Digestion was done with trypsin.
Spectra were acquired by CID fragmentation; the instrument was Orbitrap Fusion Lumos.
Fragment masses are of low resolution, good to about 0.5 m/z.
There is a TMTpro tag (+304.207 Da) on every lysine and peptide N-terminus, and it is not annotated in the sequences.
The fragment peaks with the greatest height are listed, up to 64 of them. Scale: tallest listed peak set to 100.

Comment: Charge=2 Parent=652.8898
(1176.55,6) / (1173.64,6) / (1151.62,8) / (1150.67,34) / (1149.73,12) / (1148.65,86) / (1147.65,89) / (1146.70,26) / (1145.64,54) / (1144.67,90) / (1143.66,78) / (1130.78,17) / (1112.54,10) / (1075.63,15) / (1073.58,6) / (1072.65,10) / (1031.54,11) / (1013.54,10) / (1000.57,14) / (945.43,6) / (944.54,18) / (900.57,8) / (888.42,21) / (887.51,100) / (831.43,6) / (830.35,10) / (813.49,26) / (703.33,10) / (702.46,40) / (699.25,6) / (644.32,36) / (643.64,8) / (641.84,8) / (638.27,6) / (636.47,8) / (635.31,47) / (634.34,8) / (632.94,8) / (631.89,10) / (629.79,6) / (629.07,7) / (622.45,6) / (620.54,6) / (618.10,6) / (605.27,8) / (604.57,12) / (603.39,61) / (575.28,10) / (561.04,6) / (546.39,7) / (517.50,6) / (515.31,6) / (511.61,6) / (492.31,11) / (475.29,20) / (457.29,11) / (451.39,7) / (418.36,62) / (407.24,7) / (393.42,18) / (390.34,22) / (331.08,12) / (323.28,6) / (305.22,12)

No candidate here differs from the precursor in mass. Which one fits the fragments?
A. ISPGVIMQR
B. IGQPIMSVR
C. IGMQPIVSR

Final answer: B, IGQPIMSVR. The b and y ion matches total 5 for A, 12 for B and 8 for C.

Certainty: very high
Assigned peaks:
y4	492.31
y5 +I	605.27
y6 +P	702.46
y7 +Q	830.35
y8 +G	887.51
b1 +I	418.36
b3 +GQ	603.39
b5 +PI	813.49
b6 +M	944.54
b7 +S	1031.54
b8 +V	1130.78
b2-H2O	457.29
b7-H2O	1013.54
a1	390.34
a3	575.28
b2 or y4-NH3	475.29
precursor-H2O²⁺	644.32
b3+i	604.57
y6+i	703.33
y7+i	831.43
y8+i	888.42
b6+i	945.43